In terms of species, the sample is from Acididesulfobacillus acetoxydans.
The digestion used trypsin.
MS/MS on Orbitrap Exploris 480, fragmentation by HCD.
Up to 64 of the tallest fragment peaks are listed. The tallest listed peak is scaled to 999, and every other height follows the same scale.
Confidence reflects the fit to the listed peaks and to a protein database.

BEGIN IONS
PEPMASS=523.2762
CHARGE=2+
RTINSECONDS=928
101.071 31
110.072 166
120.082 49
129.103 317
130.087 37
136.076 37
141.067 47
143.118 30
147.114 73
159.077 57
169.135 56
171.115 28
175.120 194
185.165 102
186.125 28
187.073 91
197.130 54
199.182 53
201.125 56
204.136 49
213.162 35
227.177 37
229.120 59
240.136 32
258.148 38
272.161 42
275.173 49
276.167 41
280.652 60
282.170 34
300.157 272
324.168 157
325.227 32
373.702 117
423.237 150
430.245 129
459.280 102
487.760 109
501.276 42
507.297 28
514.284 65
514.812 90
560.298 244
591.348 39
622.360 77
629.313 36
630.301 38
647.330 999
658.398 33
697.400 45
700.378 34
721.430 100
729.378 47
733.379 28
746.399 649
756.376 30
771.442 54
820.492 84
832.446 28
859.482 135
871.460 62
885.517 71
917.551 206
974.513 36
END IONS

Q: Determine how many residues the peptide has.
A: Number of residues: 9.

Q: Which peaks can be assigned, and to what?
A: 175.120 (y_1); 276.167 (y_2); 423.237 (y_3); 560.298 (y_4); 280.652 (y_4++); 647.330 (y_5); 324.168 (y_5++); 746.399 (y_6); 373.702 (y_6++); 859.482 (y_7); 430.245 (y_7++); 974.513 (y_8); 487.760 (y_8++); 187.073 (b_2); 300.157 (b_3); 629.313 (y_5-H2O); 630.301 (y_5-NH3); 729.378 (y_6-NH3); 159.077 (a_2); 272.161 (a_3); 185.165 (IV-CO internal); 201.125 (DI-CO internal); 213.162 (IV internal); 229.120 (DI internal); 110.072 (immonium H); 120.082 (immonium F)

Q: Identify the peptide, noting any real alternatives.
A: ADIVSHFTR
Match probability: 99%
Not ruled out: none close
Probably co-isolated: KPVVAYLAGK/2 at m/z 523.33, with 147.114 (y_1); 204.136 (y_2); 275.173 (y_3); 325.227 (b_3); 622.360 (y_6); 658.398 (b_6); 721.430 (y_7); 820.492 (y_8); 917.551 (y_9)